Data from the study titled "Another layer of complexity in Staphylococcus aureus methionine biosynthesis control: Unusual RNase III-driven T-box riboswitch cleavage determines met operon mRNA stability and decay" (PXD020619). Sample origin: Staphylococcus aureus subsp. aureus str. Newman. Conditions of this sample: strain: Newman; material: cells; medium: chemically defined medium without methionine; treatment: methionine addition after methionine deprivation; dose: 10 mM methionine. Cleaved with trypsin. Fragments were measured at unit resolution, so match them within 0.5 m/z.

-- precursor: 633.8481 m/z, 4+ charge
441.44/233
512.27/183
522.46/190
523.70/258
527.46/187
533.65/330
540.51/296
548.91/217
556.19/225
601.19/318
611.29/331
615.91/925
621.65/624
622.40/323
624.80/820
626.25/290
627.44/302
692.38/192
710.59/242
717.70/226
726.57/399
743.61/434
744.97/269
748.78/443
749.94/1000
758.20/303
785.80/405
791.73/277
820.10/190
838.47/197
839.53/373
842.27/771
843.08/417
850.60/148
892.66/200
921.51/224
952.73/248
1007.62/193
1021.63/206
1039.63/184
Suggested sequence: unassigned
Precursor neutral mass: 2531.363 Da